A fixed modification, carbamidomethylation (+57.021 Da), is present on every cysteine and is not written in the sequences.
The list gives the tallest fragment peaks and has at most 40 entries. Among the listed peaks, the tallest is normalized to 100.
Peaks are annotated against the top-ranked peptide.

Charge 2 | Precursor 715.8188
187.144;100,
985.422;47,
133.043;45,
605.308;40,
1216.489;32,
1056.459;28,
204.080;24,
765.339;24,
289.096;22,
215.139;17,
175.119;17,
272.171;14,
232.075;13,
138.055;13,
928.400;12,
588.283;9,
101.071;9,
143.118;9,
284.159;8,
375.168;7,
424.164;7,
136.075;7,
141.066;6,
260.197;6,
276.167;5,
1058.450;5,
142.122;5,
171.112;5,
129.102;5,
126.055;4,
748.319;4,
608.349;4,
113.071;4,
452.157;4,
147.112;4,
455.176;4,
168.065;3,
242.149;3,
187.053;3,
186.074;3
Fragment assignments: {"imm(C(cam))": 133.043, "imm(Y)": 136.075, "y1": 175.119, "a2": 187.144, "internal-CA-CO": 204.080, "b2": 215.139, "internal-CA": 232.075, "y2": 276.167, "internal-CAG": 289.096, "b3": 375.168, "internal-CAGY": 452.157, "y5-NH3": 588.283, "y5": 605.308, "y6": 765.339, "y7": 928.400, "y8": 985.422, "y9": 1056.459, "y10": 1216.489}
Putative peptide: TICAGYCPTMTR 99%
Formula: C58H95N17O19S3; Calculated monoisotopic mass: 1429.6152 Da; Share of listed intensity explained: 78%; Measured neutral mass: 1429.623 Da; Specificity: one end was not made by the enzyme

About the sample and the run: Origin (species): Homo sapiens. Digestion was done with trypsin. Spectra from Q Exactive, fragmentation method HCD.